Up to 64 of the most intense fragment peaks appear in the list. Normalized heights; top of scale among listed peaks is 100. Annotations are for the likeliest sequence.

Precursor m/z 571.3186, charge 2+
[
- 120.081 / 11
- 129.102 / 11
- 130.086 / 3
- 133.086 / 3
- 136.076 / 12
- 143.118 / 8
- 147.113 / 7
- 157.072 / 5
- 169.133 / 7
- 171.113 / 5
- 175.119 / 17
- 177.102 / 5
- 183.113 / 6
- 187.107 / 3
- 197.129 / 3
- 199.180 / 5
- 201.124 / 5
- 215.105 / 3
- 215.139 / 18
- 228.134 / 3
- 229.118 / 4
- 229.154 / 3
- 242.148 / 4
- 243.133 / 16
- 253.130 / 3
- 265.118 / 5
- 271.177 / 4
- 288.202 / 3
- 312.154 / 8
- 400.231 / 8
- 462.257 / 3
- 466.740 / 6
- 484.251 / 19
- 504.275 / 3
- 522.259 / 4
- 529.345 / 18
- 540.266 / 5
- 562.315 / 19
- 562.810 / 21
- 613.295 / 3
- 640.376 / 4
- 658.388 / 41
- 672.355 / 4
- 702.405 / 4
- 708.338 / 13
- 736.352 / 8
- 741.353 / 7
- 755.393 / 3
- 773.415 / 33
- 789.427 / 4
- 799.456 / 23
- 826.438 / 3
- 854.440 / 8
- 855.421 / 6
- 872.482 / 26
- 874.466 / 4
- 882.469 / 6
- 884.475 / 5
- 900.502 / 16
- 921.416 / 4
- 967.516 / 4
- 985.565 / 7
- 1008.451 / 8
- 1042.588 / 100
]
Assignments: 1042.588 -> y10+ | 658.388 -> y6+ | 773.415 -> y7+ | 872.482 -> y8+ | 529.345 -> y5+ | 175.119 -> y1+ | 143.118 -> internal GI-CO | 985.565 -> y9+ | 171.113 -> internal GI | 967.516 -> b10+ | 271.177 -> y2-NH3+ | 640.376 -> y6-H2O+ | 242.148 -> a3+ | 288.202 -> y2+
Plausible peptides:
1. (+42.01)-GGIVDEGALLR (strong)
PTMs: acetylation on the N-terminus | Theoretical neutral mass: 1140.6139 Da | Source protein: D-3-phosphoglycerate dehydrogenase (PHGDH, O43175) | Precursor neutral mass: 1140.623 Da

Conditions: The sample under study is from Homo sapiens. Recorded for this sample: run type: fraction series; strain: HEK293; material: cells; fraction: 05. Protein cleavage by trypsin. Precursor fragmentation: HCD.